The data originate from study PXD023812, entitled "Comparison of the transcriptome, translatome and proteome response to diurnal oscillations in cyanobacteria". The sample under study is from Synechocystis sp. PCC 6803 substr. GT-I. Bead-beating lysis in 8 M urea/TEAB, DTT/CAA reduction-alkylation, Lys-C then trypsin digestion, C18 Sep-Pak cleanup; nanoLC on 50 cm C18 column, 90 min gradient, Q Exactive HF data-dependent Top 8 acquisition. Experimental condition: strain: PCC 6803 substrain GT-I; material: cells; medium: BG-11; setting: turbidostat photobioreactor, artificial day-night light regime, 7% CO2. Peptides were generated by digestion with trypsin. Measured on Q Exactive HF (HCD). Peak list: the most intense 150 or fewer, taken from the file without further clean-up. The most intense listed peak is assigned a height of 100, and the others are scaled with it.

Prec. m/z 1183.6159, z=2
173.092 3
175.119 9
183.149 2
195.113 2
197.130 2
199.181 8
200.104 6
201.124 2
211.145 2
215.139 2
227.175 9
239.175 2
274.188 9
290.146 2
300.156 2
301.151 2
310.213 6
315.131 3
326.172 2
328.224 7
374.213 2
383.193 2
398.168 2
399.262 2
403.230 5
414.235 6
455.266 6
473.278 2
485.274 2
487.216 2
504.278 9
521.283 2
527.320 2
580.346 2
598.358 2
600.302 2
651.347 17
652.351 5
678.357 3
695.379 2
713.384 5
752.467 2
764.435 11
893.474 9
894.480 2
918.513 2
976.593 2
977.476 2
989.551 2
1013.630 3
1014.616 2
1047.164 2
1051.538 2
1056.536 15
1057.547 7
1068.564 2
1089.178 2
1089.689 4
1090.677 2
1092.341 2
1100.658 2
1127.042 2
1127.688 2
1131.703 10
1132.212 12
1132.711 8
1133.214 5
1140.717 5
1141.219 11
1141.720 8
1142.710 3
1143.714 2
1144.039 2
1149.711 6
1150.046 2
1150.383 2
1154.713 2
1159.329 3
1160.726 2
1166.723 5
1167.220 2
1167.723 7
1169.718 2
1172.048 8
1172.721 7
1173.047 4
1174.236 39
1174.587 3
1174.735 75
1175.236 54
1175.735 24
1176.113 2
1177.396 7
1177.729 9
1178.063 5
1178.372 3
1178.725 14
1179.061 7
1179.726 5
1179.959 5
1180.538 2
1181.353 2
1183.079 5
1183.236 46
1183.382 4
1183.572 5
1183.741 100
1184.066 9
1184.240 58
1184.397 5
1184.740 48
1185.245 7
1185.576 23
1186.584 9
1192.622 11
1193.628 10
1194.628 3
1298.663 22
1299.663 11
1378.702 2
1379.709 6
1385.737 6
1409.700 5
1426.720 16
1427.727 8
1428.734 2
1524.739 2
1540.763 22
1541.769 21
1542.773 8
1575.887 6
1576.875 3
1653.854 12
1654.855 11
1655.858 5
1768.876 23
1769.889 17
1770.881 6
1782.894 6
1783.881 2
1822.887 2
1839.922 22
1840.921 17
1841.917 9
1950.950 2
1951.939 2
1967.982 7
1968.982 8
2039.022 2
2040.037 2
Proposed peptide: ILTAQADLNQLEYEIFTEVR
Confidence: 0.99
Modified residues: none; Monoisotopic mass: 2365.2165 Da; Intensity explained: 37%; Backbone bonds with an ion: 18 of 19; Source protein: DNA mismatch repair protein MutS (mutS, P73769); Protein positions: 550-569; Taxon: Synechocystis sp.; Measured neutral mass: 2365.217 Da
Fragment matches:
- 173.09: internal TA
- 175.12: y1
- 197.13: internal LT-H2O
- 199.18: a2
- 200.10: internal AQ
- 215.14: internal LT
- 227.18: b2
- 274.19: y2
- 300.16: internal ADL
- 301.15: internal TAQ
- 310.21: b3-H2O
- 315.13: internal QAD
- 328.22: b3
- 399.26: b4
- 403.23: y3
- 414.24: internal LTAQ
- 504.28: y4
- 527.32: b5
- 580.35: b6-H2O
- 598.36: b6
- 651.35: y5
- 652.35: y5 isotope
- 695.38: b7-H2O
- 713.38: b7
- 764.44: y6
- 893.47: y7
- 894.48: y7 isotope
- 1051.54: b10-NH3
- 1056.54: y8
- 1057.55: y8 isotope
- 1068.56: b10
- 1185.58: y9
- 1186.58: y9 isotope
- 1298.66: y10
- 1299.66: y10 isotope
- 1409.70: y11-NH3
- 1426.72: y11
- 1427.73: y11 isotope
- 1428.73: y11 2nd isotope
- 1540.76: y12
- 1541.77: y12 isotope
- 1542.77: y12 2nd isotope
- 1653.85: y13
- 1654.86: y13 isotope
- 1655.86: y13 2nd isotope
- 1768.88: y14
- 1769.89: y14 isotope
- 1770.88: y14 2nd isotope
- 1822.89: y15-NH3
- 1839.92: y15
- 1840.92: y15 isotope
- 1841.92: y15 2nd isotope
- 1950.95: y16-NH3
- 1951.94: y16-NH3 isotope
- 1967.98: y16
- 1968.98: y16 isotope
- 2039.02: y17
- 2040.04: y17 isotope